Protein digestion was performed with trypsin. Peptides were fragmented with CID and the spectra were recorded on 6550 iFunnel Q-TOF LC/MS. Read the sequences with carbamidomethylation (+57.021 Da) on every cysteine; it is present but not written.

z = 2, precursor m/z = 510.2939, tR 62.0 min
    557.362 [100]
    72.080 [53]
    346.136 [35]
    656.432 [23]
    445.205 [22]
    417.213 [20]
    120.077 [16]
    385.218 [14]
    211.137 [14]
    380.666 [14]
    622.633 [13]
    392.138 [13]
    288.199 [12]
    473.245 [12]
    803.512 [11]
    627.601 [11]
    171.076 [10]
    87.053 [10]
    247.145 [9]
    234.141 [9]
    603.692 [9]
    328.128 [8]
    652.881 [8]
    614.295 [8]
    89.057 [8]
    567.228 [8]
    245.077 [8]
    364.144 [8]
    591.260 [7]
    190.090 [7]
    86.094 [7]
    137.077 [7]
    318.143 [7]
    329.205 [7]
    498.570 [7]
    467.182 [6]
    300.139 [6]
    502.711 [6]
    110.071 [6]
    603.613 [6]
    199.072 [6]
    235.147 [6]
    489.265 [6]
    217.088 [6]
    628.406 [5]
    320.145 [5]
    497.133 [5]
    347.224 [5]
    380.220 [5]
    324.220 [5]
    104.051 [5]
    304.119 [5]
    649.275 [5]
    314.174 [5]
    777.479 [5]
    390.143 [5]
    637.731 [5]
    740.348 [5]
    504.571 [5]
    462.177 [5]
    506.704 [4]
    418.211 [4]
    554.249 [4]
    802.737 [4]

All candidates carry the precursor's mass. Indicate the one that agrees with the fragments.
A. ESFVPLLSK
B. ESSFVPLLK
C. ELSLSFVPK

A. The b and y ion matches total 6 for A, 2 for B and 0 for C.

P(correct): 0.99
Peaks accounted for: 72.080 (V immonium); 86.094 (L/I immonium); 120.077 (F immonium); 199.072 (b_2-H2O); 234.141 (y_2); 346.136 (b_3-H2O); 347.224 (y_3); 364.144 (b_3); 445.205 (b_4-H2O); 557.362 (y_5); 656.432 (y_6); 803.512 (y_7)